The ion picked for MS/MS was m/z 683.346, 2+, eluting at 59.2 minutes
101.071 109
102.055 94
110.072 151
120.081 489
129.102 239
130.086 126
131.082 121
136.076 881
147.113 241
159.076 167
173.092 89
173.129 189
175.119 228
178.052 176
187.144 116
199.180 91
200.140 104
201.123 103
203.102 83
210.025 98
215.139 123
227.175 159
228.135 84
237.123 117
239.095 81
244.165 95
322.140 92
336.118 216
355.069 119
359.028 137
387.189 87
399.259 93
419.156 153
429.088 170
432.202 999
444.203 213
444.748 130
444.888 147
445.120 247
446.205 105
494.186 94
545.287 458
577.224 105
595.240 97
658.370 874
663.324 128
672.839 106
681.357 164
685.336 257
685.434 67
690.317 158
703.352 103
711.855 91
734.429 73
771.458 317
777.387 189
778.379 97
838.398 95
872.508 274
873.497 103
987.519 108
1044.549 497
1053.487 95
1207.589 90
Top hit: SAYGDTIIIPC[Carbamidomethyl]R
Conf.: confident, 99%
Mods: carbamidomethylation on C11; Theoretical neutral mass: 1364.6758 Da; Intensity explained: 52%; Bond coverage: 9 of 11; Taxon: Homo sapiens; Observed mass: 1364.677 Da; Termini: one end was not made by the enzyme; Residues whose order the peaks leave open: S1-A2, P10-C11
Annotation: 432.202 is y3 | 136.076 is imm(Y) | 658.370 is y5 | 1044.549 is y9 | 545.287 is y4 | 771.458 is y6 | 872.508 is y7 | 175.119 is y1 | 336.118 is internal YGD | 159.076 is b2 | 227.175 is internal II | 690.317 is b7-H2O | 215.139 is internal TI | 131.082 is a2 | 187.144 is internal TI-CO | 987.519 is y8 | 577.224 is b6-H2O | 595.240 is b6 | 494.186 is b5 | 322.140 is b3 | 199.180 is internal II-CO | 387.189 is internal GDTI

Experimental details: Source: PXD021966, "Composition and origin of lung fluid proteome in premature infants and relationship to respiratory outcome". Material from Homo sapiens was analysed. Experimental condition: material: tracheal aspirate; clinical group: intubated premature infant with lung injury. Cleavage enzyme: trypsin. Which instrument and fragmentation? Q Exactive and HCD.